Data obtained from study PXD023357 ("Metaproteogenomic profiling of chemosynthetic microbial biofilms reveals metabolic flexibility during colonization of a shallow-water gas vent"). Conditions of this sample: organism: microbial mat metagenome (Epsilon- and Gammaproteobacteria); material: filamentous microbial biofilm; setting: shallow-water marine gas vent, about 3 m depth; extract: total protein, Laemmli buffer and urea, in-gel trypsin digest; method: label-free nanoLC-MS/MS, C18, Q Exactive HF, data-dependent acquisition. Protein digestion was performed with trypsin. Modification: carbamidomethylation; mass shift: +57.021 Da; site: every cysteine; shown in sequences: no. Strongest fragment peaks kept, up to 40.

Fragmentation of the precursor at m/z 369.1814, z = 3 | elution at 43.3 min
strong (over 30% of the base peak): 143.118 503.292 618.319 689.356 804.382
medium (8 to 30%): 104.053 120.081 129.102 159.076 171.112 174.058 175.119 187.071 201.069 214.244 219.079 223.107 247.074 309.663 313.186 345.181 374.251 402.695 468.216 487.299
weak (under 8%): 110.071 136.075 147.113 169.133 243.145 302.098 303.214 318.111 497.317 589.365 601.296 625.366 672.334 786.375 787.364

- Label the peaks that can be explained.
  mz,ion
175.119,y1+
303.214,y2+
374.251,y3+
503.292,y4+
618.319,y5+
309.663,y5++
689.356,y6+
345.181,y6++
804.382,y7+
402.695,y7++
468.216,y8++
171.112,b2+
243.145,y4-H2O++
601.296,y5-NH3+
672.334,y6-NH3+
786.375,y7-H2O+
787.364,y7-NH3+
143.118,a2+
159.076,int(DA-CO)
187.071,int(DA)
219.079,int(MD-CO)
247.074,int(MD)
302.098,int(DAD)
318.111,int(MDA)
104.053,imm(M)

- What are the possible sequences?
  GLMDADEAKR
Match confidence: very high

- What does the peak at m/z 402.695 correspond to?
  Identity of m/z 402.695: y7++ - the last 7 residues (DADEAKR), charge 2+.